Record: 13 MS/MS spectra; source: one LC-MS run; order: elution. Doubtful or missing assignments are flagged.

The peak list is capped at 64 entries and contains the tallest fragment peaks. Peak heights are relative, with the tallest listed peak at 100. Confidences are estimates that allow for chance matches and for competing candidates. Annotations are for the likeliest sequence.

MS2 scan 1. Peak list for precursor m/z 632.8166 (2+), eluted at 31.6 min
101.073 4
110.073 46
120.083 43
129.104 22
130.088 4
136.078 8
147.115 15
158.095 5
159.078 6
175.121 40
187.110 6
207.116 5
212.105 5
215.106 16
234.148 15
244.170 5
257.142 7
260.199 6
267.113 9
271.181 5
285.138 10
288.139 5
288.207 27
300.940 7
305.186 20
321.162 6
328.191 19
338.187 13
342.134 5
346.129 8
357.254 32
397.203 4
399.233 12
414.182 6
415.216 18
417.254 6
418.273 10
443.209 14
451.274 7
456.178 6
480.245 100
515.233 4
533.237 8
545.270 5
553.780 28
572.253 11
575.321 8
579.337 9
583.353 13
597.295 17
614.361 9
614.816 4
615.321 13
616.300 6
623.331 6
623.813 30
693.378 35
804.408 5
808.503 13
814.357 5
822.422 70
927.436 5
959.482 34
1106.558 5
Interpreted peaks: 175.12 (y1), 338.19 (y2), 451.27 (y3), 579.34 (y4), 693.38 (y5), 822.42 (y6), 959.48 (y7), 480.25 (y7^2), 1106.56 (y8), 553.78 (y8^2), 597.30 (y9^2), 159.08 (b2), 443.21 (b4), 572.25 (b5), 814.36 (b7), 927.44 (b8), 158.10 (y1-17), 321.16 (y2-17), 804.41 (y6-18), 545.27 (y8-17^2), 288.14 (b3-18), 415.22 (a4), 623.81 (prec-18^2), 257.14 (int FH-28), 267.11 (int HE), 285.14 (int FH), 414.18 (int FHE), 101.07 (immonium Q), 110.07 (immonium H), 120.08 (immonium F), 136.08 (immonium Y)
Proposed sequence: ASFHENQIYR
Assignment confidence: very high
Bonds covered: 9 of 9
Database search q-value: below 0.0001
Source protein: Glucose-6-phosphate 1-dehydrogenase (zwf, A0AAW8R9P3)
Residues: 167-176
Protein's organism: Carnobacterium divergens

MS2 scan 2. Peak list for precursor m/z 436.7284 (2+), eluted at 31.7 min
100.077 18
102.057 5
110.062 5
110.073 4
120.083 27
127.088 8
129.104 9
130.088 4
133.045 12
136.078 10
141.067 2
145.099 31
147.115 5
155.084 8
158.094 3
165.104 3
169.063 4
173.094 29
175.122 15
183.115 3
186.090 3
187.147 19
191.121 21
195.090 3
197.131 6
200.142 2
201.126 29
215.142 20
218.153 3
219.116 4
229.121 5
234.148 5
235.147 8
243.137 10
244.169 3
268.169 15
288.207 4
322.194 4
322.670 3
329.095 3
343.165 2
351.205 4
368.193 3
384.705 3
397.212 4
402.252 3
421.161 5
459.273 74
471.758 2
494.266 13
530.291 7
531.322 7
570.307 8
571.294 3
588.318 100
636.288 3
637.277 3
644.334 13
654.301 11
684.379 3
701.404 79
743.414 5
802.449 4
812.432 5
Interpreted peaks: 175.12 (y1), 322.19 (y2), 530.29 (y4), 644.33 (y5), 322.67 (y5^2), 229.12 (b2), 343.17 (b3), 158.09 (y1-17), 201.13 (a2), 110.07 (immonium H), 120.08 (immonium F)
Proposed sequence: DLNAHFR
Assignment confidence: moderate

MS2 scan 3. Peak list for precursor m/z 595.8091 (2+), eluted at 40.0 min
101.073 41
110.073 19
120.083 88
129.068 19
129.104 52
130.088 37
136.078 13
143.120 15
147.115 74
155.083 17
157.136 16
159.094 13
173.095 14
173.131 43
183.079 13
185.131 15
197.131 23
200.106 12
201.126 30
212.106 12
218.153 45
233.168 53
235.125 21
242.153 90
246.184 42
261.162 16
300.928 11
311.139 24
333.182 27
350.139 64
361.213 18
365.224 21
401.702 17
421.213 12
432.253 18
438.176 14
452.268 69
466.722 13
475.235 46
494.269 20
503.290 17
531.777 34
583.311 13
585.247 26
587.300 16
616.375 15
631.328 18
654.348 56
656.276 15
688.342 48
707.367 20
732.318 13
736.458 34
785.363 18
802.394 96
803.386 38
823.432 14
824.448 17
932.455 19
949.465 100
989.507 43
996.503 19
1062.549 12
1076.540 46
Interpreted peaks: 147.12 (y1), 218.15 (y2), 365.22 (y3), 494.27 (y4), 631.33 (y5), 802.39 (y7), 401.70 (y7^2), 949.47 (y8), 475.24 (y8^2), 1062.55 (y9), 531.78 (y9^2), 129.07 (b2), 242.15 (b3), 129.10 (y1-18), 130.09 (y1-17), 201.13 (y2-17), 785.36 (y7-17), 466.72 (y8-17^2), 101.07 (a2), 587.30 (prec-17^2), 157.14 (int AL-28), 185.13 (int AL), 233.17 (int LF-28), 261.16 (int LF), 438.18 (int NGHE), 110.07 (immonium H), 120.08 (immonium F)
Proposed sequence: GALFNGHEFAK
Assignment confidence: very high
Bonds covered: 8 of 10
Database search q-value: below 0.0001
Source protein: UDP-N-acetylmuramoyl-L-alanyl-D-glutamate--2,6-diaminopimelate ligase (murE, A0A7Z8CWH6)
Residues: 46-56
Protein's organism: Carnobacterium divergens
Further peaks fit a co-eluting peptide: LSGDEALAVADK (2+, m/z 594.82): 333.18 (y3), 432.25 (y4), 503.29 (y5), 616.38 (y6)

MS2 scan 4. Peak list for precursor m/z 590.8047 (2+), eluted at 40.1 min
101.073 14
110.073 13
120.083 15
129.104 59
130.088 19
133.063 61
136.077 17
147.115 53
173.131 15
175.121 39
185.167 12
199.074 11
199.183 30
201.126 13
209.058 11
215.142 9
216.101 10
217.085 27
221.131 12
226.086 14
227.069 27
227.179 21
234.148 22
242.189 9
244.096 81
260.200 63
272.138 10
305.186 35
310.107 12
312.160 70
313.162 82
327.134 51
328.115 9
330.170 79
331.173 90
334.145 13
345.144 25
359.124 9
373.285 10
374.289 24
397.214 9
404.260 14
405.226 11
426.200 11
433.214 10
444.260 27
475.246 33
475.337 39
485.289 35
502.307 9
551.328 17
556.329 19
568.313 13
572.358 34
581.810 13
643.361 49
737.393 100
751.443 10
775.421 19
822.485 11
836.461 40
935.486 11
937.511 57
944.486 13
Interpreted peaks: 147.12 (y1), 397.21 (y3), 751.44 (y6), 822.49 (y7), 937.51 (y8), 244.10 (b2), 359.12 (b3), 129.10 (y1-18), 130.09 (y1-17), 226.09 (b2-18), 227.07 (b2-17), 216.10 (a2), 101.07 (immonium Q), 136.08 (immonium Y)
Proposed sequence: DQDAIQISYK
Assignment confidence: moderate

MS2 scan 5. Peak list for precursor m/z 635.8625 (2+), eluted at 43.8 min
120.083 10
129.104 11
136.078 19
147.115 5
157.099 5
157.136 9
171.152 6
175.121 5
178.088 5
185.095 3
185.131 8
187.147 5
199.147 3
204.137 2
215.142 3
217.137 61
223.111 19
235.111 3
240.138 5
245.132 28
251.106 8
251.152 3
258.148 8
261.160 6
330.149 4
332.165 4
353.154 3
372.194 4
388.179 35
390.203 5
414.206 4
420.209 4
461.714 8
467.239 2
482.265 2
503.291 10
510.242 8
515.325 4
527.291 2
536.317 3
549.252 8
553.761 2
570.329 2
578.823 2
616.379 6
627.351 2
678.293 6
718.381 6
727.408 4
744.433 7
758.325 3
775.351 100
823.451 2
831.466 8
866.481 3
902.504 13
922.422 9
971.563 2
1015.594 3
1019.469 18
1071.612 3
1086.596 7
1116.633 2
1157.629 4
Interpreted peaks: 147.12 (y1), 261.16 (y2), 390.20 (y3), 503.29 (y4), 616.38 (y5), 744.43 (y6), 971.56 (y8), 1086.60 (y9), 1157.63 (y10), 185.13 (b2), 414.21 (b4), 527.29 (b5), 129.10 (y1-18), 372.19 (y3-18), 727.41 (y6-17), 157.14 (a2), 627.35 (prec-17^2)
Proposed sequence: IADNIQIIENK
Assignment confidence: high
Bonds covered: 10 of 10
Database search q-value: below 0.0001
Source protein: Probable septum site-determining protein MinC (minC, A0AAW8R9M4)
Residues: 176-186
Protein's organism: Carnobacterium divergens
Further peaks fit a co-eluting peptide: YSPFPEEMNR (2+, m/z 635.29): 175.12 (y1), 251.11 (b2), 420.21 (y3), 549.25 (y4), 678.29 (y5), 775.35 (y6), 922.42 (y7), 1019.47 (y8)

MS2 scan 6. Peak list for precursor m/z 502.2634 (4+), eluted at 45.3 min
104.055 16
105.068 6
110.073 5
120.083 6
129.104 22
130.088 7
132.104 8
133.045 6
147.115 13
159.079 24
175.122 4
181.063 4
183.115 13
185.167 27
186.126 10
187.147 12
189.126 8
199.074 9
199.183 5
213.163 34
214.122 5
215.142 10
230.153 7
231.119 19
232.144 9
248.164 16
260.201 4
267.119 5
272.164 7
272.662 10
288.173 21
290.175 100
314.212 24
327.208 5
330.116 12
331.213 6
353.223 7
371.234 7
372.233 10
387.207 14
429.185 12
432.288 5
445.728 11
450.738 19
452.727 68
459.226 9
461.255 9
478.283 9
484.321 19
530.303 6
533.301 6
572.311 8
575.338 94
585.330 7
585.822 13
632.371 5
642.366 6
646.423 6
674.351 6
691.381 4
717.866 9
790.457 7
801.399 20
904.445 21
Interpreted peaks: 147.12 (y1), 248.16 (y2), 432.29 (y4), 646.42 (y6), 530.30 (y9^2), 674.35 (y11^2), 717.87 (y12^2), 230.15 (b2), 459.23 (b5), 572.31 (b6), 129.10 (y1-18), 130.09 (y1-17), 585.33 (y10-18^2), 585.82 (y10-17^2), 110.07 (immonium H), 120.08 (immonium F), 133.05 (immonium C(cam))
Proposed sequence: TKDGGLSC[+57.0215]QFEHTLAITK
Assignment confidence: low
Lower-ranked matches: TKDGGISC[+57.0215]QFEHTLAITK [low]
I/L variants: identical fragment masses.

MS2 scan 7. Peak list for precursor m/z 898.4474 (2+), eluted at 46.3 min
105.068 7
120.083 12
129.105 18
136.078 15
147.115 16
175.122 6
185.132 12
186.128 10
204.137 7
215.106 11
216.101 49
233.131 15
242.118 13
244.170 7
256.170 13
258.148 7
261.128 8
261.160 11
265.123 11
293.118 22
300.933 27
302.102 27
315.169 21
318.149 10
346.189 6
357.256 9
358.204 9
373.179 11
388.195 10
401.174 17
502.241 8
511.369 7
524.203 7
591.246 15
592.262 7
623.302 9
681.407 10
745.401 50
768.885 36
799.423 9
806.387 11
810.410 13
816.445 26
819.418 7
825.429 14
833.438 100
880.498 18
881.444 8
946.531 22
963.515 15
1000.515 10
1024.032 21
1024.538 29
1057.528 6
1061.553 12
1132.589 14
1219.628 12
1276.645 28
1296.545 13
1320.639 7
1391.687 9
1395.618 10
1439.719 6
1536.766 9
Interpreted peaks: 175.12 (y1), 346.19 (y3), 623.30 (y5), 833.44 (y7), 946.53 (y8), 1061.55 (y9), 1132.59 (y10), 1219.63 (y11), 1276.65 (y12), 1439.72 (y13), 1536.77 (y14), 768.89 (y14^2), 819.42 (y15^2), 810.41 (y15-18^2), 242.12 (b3-18), 502.24 (b5-18), 216.10 (int GSA), 318.15 (int PYG), 591.25 (int PYGSAD), 136.08 (immonium Y)
Proposed sequence: ASTPYGSADIPLNYNGR
Assignment confidence: very high
Bonds covered: 12 of 16
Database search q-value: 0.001
Source protein: Uncharacterized protein (CKN69_01025, A0A2R7ZZV5)
Residues: 136-152
Protein's organism: Carnobacterium divergens

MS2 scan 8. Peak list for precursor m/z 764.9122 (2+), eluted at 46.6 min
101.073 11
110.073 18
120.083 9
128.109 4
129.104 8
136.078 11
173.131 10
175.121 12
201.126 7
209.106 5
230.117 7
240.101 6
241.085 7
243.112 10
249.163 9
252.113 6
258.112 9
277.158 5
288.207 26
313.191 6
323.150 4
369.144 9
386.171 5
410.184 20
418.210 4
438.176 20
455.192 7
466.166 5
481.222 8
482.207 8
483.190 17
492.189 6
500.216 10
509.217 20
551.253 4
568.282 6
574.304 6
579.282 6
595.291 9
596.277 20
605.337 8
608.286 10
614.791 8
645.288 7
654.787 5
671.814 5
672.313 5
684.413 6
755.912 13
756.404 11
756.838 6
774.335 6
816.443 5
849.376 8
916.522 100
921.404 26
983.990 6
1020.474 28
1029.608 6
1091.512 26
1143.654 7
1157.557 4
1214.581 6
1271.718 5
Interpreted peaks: 175.12 (y1), 288.21 (y2), 605.34 (y5), 916.52 (y8), 1029.61 (y9), 1143.65 (y10), 1271.72 (y11), 258.11 (b2), 386.17 (b3), 500.22 (b4), 240.10 (b2-18), 241.09 (b2-17), 369.14 (b3-17), 482.21 (b4-18), 483.19 (b4-17), 595.29 (b5-18), 596.28 (b5-17), 101.07 (a1), 230.12 (a2), 755.91 (prec-18^2), 756.40 (prec-17^2), 243.11 (int QN)
Proposed sequence: QEQNIPTITTDLR
Assignment confidence: very high
Bonds covered: 7 of 12
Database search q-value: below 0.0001
Source protein: Hydrolase (CKN69_01575, A0A7Z8D334)
Residues: 5-17
Protein's organism: Carnobacterium divergens
Further peaks fit a co-eluting peptide: ADNHAVFEC[+57.0215]YFR (2+, m/z 764.85): 438.18 (b4), 509.22 (b5), 608.29 (b6), 645.29 (y4), 774.34 (y5), 921.40 (y6), 1020.47 (y7), 1091.51 (y8)

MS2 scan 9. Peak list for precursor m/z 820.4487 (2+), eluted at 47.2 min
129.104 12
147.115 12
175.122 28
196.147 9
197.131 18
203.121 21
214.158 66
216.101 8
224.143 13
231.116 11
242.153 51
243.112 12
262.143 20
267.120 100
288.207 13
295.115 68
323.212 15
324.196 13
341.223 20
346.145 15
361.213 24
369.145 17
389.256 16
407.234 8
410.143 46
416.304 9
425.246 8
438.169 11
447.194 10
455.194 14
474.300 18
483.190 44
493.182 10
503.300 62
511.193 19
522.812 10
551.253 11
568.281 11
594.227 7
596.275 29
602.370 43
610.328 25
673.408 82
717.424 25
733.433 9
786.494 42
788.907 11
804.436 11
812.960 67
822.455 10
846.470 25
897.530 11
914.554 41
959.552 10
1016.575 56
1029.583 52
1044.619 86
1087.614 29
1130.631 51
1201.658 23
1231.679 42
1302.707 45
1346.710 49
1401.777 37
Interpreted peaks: 147.12 (y1), 416.30 (y3), 733.43 (y6), 1044.62 (y9), 522.81 (y9^2), 369.15 (b3), 483.19 (b4), 596.28 (b5), 129.10 (y1-18), 455.19 (a4), 568.28 (a5)
Proposed sequence: [-17.0265]-QEQNIPTITTDLRK
Assignment confidence: high
Bonds covered: 6 of 13
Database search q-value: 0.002
Source protein: Hydrolase (CKN69_01575, A0A7Z8D334)
Residues: 5-18
Protein's organism: Carnobacterium divergens
Further peaks fit a co-eluting peptide: M[+15.9949]FDTTDQLAVNTIR (2+, m/z 820.91): 175.12 (y1), 288.21 (y2), 295.12 (b2), 389.26 (y3), 410.14 (b3), 503.30 (y4), 511.19 (b4), 602.37 (y5), 673.41 (y6), 786.49 (y7), 914.55 (y8), 1029.58 (y9), 1130.63 (y10), 1231.68 (y11), 1346.71 (y12)

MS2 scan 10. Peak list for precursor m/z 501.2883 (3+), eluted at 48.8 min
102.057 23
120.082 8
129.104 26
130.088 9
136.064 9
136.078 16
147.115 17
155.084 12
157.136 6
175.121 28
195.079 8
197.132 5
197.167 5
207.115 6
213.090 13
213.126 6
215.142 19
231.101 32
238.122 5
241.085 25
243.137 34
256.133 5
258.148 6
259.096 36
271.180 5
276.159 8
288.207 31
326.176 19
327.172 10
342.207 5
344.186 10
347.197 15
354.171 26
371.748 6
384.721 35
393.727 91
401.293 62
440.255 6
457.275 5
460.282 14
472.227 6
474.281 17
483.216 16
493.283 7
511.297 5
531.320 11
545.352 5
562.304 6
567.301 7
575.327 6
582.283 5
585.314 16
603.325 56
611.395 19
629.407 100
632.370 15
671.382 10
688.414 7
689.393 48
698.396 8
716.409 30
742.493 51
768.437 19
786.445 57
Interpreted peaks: 147.12 (y1), 276.16 (y2), 347.20 (y3), 460.28 (y4), 531.32 (y5), 632.37 (y6), 689.39 (y7), 786.45 (y8), 393.73 (y8^2), 474.28 (b4), 603.33 (b5), 716.41 (b6), 129.10 (y1-18), 130.09 (y1-17), 258.15 (y2-18), 671.38 (y7-18), 768.44 (y8-18), 384.72 (y8-18^2), 585.31 (b5-18), 698.40 (b6-18), 575.33 (a5), 688.41 (a6), 238.12 (int PGT-18), 256.13 (int PGT), 326.18 (int TIE-18), 327.17 (int PGTA), 344.19 (int TIE), 440.26 (int PGTAL), 457.28 (int TIEL), 511.30 (int PGTALA), 102.06 (immonium E)
Proposed sequence: KMTIELPGTALAEK
Assignment confidence: very high
Bonds covered: 10 of 13
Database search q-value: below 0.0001
Source protein: Oxidoreductase (CKN69_08000, A0A7Z8G4S7)
Residues: 250-263
Protein's organism: Carnobacterium divergens

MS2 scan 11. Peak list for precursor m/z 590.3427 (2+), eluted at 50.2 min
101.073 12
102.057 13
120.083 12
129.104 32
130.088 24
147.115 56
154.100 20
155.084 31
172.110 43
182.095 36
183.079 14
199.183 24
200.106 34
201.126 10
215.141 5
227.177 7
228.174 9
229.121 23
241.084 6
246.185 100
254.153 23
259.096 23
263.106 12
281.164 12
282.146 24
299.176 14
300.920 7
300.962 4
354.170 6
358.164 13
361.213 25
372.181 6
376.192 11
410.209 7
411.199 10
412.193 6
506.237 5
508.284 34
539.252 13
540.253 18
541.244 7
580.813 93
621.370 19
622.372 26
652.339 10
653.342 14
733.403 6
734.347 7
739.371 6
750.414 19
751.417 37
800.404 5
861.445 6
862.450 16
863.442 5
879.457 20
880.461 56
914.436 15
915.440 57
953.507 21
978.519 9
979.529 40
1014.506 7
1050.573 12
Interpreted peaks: 147.12 (y1), 739.37 (y6), 953.51 (y8), 227.18 (b2), 130.09 (y1-17), 653.34 (b6-17), 199.18 (a2)
Proposed sequence: IITLNDISYK
Assignment confidence: high
Bonds covered: 3 of 9
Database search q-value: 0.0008
Source protein: Energy-coupling factor ABC transporter ATP-binding protein (CKN69_03785, A0A4R9CL19)
Residues: 4-13
Protein's organism: Carnobacterium divergens

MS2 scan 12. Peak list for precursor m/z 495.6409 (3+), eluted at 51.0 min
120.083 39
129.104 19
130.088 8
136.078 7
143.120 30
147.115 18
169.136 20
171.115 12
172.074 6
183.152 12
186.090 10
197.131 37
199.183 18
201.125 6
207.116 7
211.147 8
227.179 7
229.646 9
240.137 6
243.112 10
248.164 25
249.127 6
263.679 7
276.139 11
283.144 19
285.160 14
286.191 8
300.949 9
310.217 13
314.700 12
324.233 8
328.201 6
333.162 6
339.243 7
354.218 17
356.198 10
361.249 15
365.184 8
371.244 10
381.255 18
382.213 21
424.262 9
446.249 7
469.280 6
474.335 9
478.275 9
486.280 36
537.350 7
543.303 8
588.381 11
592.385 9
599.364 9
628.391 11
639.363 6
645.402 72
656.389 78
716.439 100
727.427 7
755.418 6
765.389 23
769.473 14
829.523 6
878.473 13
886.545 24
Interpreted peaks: 147.12 (y1), 248.16 (y2), 361.25 (y3), 474.34 (y4), 588.38 (y5), 645.40 (y6), 716.44 (y7), 829.52 (y8), 886.55 (y9), 276.14 (b2), 486.28 (b4), 599.36 (b5), 656.39 (b6), 769.47 (b7), 129.10 (y1-18), 130.09 (y1-17), 592.39 (b6-64), 639.36 (b6-17), 628.39 (a6), 143.12 (int IG-28), 171.12 (int IG), 172.07 (int GN), 183.15 (int PI-28), 199.18 (int II-28), 211.15 (int PI), 227.18 (int II), 243.11 (int AGN), 285.16 (int GNL), 324.23 (int PII), 339.24 (int KPI), 356.20 (int IAGN), 381.26 (int PIIG)
Proposed sequence: M[+15.9949]KPIIGIAGNLLTK
Assignment confidence: very high
Bonds covered: 11 of 13
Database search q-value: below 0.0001

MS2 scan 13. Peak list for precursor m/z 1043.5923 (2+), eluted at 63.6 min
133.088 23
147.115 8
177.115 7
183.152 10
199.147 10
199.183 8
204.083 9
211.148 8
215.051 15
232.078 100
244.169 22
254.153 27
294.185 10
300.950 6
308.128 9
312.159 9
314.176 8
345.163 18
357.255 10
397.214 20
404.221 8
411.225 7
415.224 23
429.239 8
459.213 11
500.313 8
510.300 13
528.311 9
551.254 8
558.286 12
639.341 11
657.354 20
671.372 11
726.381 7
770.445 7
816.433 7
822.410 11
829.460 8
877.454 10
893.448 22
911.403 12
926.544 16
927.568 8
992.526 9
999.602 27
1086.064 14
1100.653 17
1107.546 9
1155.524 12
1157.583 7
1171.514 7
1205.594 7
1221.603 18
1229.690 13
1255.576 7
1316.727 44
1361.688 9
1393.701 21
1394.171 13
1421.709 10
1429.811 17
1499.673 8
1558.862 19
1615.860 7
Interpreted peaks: 147.12 (y1), 244.17 (y2), 357.26 (y3), 999.60 (y9), 1100.65 (y10), 1229.69 (y11), 1316.73 (y12), 1429.81 (y13), 1558.86 (y14), 199.15 (b2), 314.18 (b3), 415.22 (b4), 528.31 (b5), 657.35 (b6), 770.45 (b7), 397.21 (b4-18), 510.30 (b5-18), 639.34 (b6-18), 500.31 (a5), 312.16 (int PDV), 429.24 (int VDTI), 459.21 (int DTIE)
Proposed sequence: VVDTIEISETPDVALFLPK
Assignment confidence: high
Bonds covered: 12 of 18
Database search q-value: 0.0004
Further peaks fit a co-eluting peptide: AC[+57.0215]IPEESIHSMPFPITVNDVASAIM[+15.9949]AADK (3+, m/z 1044.18): 232.08 (b2), 345.16 (b3), 404.22 (y4), 551.25 (y5), 822.41 (y8), 893.45 (y9), 992.53 (y10), 1107.55 (y11), 1421.71 (y14)

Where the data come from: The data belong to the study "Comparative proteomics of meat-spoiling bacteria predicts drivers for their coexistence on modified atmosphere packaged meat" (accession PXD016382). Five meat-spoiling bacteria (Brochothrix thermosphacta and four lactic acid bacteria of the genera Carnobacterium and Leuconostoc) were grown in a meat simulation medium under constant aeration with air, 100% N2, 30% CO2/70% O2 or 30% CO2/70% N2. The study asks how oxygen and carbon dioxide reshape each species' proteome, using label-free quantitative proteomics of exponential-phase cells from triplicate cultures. Sample details: material: bacterial cells; medium: meat simulation medium; time: exponential growth phase. Protein cleavage by trypsin. The instrument in this experiment was Q Exactive HF-X; ions were fragmented by HCD.